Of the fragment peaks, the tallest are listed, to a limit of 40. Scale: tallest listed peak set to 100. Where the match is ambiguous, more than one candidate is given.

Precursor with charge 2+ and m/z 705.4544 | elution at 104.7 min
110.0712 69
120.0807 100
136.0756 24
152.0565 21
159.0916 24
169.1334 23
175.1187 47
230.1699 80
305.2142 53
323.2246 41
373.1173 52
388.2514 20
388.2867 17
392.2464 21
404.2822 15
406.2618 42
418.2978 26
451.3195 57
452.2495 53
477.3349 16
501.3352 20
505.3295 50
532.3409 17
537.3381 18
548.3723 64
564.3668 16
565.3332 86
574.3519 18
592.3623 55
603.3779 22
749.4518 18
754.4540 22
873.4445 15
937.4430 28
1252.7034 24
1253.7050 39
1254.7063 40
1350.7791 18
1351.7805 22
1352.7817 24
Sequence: (tmtpro)-TVPFLPK(tmtpro)
Posterior probability: 95%
Modified residues: a TMTpro tag on the N-terminus and a TMTpro tag on K7
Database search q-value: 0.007
Species: Homo sapiens
Observed mass: 1408.894 Da
Ion assignments: y1 +K(tmtpro) 451.3195 | y2 +P 548.3723 | b1 +(tmtpro)-T 406.2618 | b2 +V 505.3295 | b4 +PF 749.4518 | a2 477.3349 | immonium F 120.0807 | cleaved tag 305.2142

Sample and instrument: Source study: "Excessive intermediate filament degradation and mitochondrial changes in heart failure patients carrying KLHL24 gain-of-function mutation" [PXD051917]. The sample under study is from Homo sapiens. The proteins had been digested by trypsin. Mass spectrometer: Orbitrap Exploris 480. Fragmentation method: HCD.